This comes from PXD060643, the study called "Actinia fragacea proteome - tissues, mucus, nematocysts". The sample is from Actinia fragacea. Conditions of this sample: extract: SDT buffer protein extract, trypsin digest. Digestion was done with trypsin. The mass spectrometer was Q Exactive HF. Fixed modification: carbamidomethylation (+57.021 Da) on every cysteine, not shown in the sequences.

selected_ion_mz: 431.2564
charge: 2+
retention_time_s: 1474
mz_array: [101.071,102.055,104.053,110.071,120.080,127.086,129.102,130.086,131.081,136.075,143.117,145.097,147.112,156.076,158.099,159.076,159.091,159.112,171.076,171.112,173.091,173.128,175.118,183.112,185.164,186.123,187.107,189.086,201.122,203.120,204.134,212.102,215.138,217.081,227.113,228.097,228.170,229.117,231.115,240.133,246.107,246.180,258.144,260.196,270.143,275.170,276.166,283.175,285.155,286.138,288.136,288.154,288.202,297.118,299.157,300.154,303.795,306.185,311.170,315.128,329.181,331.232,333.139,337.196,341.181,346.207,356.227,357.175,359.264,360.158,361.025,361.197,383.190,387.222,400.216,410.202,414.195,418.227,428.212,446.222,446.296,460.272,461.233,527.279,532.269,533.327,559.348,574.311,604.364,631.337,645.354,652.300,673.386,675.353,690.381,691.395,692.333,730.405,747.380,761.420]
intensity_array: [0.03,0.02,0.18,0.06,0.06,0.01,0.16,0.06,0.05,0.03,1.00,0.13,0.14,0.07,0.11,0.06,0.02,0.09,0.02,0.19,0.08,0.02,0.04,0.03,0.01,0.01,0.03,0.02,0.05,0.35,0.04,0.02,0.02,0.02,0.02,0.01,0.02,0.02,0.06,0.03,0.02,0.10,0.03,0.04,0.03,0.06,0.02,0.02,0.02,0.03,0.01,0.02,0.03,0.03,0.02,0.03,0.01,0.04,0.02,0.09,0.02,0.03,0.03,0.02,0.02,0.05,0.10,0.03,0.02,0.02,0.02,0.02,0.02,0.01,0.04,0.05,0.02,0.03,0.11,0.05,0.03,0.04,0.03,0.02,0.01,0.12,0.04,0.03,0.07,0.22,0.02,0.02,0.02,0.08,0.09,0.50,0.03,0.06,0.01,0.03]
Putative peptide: GISASSIVK (confidence 99%)
Chemical formula: C37H68N10O13
Calculated monoisotopic mass: 860.4967 Da
Error: +1.8 ppm
Protein: transketolase (LOC116305455, A0A6P8IW28)
Location: 610-618
Neutral mass: 860.498 Da
Residues whose order the peaks leave open: G1-I2
Matched peaks:
| m/z | ion |
|---|---|
| 129.102 | y1-H2O |
| 130.086 | y1-NH3 |
| 143.117 | a2 |
| 147.112 | y1 |
| 171.112 | b2 |
| 215.138 | y4-NH3++ |
| 228.097 | internal-SAS-H2O |
| 228.170 | y2-H2O |
| 240.133 | b3-H2O |
| 246.107 | internal-SAS |
| 246.180 | y2 |
| 258.144 | b3 |
| 270.143 | internal-SSI-H2O |
| 288.154 | internal-SSI |
| 311.170 | b4-H2O |
| 329.181 | b4 |
| 333.139 | internal-SASS |
| 337.196 | y7-H2O++ |
| 359.264 | y3 |
| 387.222 | internal-SSIV |
| 446.296 | y4 |
| 533.327 | y5 |
| 604.364 | y6 |
| 673.386 | y7-H2O |
| 691.395 | y7 |